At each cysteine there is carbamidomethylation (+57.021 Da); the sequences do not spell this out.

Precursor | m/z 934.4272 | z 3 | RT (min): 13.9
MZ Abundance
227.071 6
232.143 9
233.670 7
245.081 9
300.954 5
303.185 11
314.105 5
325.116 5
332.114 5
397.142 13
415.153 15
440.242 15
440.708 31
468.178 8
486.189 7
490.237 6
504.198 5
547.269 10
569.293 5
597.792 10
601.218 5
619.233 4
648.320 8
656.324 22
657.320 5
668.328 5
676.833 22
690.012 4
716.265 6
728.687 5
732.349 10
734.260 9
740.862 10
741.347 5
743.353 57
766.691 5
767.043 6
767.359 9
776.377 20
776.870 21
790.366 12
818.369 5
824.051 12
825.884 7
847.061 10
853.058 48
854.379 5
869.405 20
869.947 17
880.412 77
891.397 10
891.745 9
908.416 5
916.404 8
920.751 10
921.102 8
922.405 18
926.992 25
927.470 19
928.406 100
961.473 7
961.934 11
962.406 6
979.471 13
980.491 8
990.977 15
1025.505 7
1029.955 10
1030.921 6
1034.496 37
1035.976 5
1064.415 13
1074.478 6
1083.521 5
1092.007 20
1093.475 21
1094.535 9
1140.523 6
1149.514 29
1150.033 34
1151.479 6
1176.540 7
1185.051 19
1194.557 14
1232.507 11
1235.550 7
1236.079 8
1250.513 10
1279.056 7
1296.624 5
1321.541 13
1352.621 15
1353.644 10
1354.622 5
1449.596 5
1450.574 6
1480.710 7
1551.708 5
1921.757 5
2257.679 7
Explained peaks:
232.14,y2 +GR
303.19,y3 +A
440.24,y4 +H
569.29,y5 +E
656.32,y6 +S
743.35,y7 +S
880.41,y8 +H
440.71,y8^2+
979.47,y9 +V
490.24,y9^2+
547.27,y10^2+ +N
1194.56,y11 +T
597.79,y11^2+
648.32,y12^2+ +T
1352.62,y13 +G
676.83,y13^2+
1480.71,y14 +Q
740.86,y14^2+
1551.71,y15 +A
776.38,y15^2+
869.41,y17^2+ +SV
990.98,y19^2+ +KD
1034.50,y20^2+ +S
1092.01,y21^2+ +D
1149.51,y22^2+ +D
1185.05,y23^2+ +A
1235.55,y24^2+ +T
824.05,y24^3+
1279.06,y25^2+ +S
853.06,y25^3+
245.08,b2 +ED
332.11,b3 +S
504.20,b5 +TA
619.23,b6 +D
734.26,b7 +D
1064.42,b10 +SKD
1250.51,b12 +SV
1321.54,b13 +A
1449.60,b14 +Q
1029.96,b20^2+
961.47,y9-H2O
1176.54,y11-H2O
732.35,y14-NH3^2+
767.36,y15-H2O^2+
1025.51,y20-H2O^2+
1083.52,y21-NH3^2+
1140.52,y22-H2O^2+
227.07,b2-H2O
314.11,b3-H2O
415.15,b4-H2O
486.19,b5-H2O
601.22,b6-H2O
1232.51,b12-H2O
928.41,precursor-H2O^3+
Match: EDSTADDSKDSVAQGTTNVHSSEHAGR
Confidence in the match: very high, 99%
Elemental formula: C109H173N37O50
Calculated mass: 2800.2132 Da
Precursor error: +16.6 ppm
Intensity explained: 67%
Cleavages seen: 22 of 26
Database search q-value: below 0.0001
Protein match: Proliferation marker protein Ki-67 (MKI67, P46013)
Protein's organism: Homo sapiens
Measured neutral mass: 2800.260 Da
Order not fixed by the main ion series: E1-D2, K9-D10, S11-V12, G26-R27

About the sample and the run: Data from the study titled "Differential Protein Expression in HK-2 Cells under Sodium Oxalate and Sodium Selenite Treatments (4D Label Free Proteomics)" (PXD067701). The biological material was derived from Homo sapiens. Conditions of this sample: strain: HK-2; material: cells; treatment: sodium oxalate. Proteolysis: trypsin. Setup: Q Exactive, HCD.